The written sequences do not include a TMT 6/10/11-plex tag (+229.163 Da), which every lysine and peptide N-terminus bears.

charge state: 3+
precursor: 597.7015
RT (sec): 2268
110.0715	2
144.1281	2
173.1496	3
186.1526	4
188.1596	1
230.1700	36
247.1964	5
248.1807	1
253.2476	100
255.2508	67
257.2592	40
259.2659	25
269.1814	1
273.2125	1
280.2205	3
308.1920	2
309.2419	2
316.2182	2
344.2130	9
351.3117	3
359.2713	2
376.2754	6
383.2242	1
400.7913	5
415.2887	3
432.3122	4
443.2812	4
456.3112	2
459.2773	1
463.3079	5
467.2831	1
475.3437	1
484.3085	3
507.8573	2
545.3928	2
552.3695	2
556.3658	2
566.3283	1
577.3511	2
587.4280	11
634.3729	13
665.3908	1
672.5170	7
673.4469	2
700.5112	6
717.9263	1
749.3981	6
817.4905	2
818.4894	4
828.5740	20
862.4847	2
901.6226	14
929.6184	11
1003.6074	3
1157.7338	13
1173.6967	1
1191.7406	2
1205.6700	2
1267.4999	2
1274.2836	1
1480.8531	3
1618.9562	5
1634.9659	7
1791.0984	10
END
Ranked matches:
#1 KLQTLDGNSK 0.99
Mods: only the fixed ones
Formula: C70[13C]12H142N17[15N]3O23
Calculated monoisotopic mass: 1790.0870 Da
Precursor mass error: -2.4 ppm
Intensity explained: 33%
Backbone bonds with an ion: 9 of 9
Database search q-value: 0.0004
From protein: Signal recognition particle subunit SRP68 (KIW84_071030, A0A9D4VHR4)
Protein's organism: Pisum sativum
Interpreted peaks:
- 230.1700: intact tag
- 828.5740: b3
- 901.6226: a4
- 634.3729: y4
- 1157.7338: b6
- 929.6184: b4
- 587.4280: b1
- 1791.0984: parent
- 672.5170: a2
- 700.5112: b2
- 376.2754: y1
- 749.3981: y5
- 463.3079: y2
- 456.3112: b4-H2O++
- 577.3511: y3
- 862.4847: y6

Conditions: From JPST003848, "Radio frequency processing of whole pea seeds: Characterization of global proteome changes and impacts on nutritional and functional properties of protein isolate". The sample was prepared from Lathyrus oleraceus subsp. oleraceus. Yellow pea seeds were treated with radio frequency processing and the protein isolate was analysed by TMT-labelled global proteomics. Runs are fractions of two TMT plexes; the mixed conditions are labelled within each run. Recorded for this sample: material: seed protein isolate. Proteolysis was carried out with trypsin. The mass spectrometer used for acquisition was Q Exactive.